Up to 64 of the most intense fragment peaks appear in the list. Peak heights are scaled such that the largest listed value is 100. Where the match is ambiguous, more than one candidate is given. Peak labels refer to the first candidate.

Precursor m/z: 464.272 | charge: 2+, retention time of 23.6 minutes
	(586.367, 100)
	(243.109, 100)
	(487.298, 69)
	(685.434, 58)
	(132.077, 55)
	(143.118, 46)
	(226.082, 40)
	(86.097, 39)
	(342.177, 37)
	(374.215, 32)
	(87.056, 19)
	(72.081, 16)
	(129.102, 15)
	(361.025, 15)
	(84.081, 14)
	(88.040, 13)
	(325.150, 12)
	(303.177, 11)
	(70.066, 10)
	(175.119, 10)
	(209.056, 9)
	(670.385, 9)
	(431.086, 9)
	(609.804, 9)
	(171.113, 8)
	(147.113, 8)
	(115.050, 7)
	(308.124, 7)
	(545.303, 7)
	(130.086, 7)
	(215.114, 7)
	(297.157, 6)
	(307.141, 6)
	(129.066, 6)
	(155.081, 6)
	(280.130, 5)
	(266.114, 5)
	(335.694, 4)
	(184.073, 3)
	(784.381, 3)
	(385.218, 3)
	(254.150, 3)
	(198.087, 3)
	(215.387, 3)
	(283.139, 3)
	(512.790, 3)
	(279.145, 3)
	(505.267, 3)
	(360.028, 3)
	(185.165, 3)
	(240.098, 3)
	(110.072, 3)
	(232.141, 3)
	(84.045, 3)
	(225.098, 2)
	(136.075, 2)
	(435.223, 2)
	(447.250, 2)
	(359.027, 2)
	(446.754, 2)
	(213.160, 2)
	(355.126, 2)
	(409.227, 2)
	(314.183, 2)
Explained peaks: [(175.119, "y1"), (232.141, "y2"), (303.177, "y3"), (374.215, "y4"), (487.298, "y5"), (586.367, "y6"), (685.434, "y7"), (243.109, "b2"), (342.177, "b3"), (225.098, "b2-H2O"), (226.082, "b2-NH3"), (325.150, "b3-NH3"), (87.056, "a1"), (215.114, "a2"), (314.183, "a3"), (129.066, "AG internal"), (185.165, "VI-CO internal"), (213.160, "VI internal"), (72.081, "Imm-V"), (84.045, "Imm-Q-NH3"), (86.097, "Imm-L/I")]
Leading candidate: NQVVIAAGR - 99%
Molecular formula: C39H70N14O12
Matched intensity: 63%
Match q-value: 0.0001
Protein: Phosphatidylinositol-glycan-specific phospholipase D (GPLD1, P80108)
Residues: 813-821
Taxon: Homo sapiens
Order not shown by the fragments: N1-Q2

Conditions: The specimen is from Homo sapiens. The sample: material: depleted plasma; time: baseline; treatment: none (pre-treatment); clinical group: axial spondyloarthritis, responder. The digest was prepared with trypsin. Spectra were acquired on Q Exactive HF.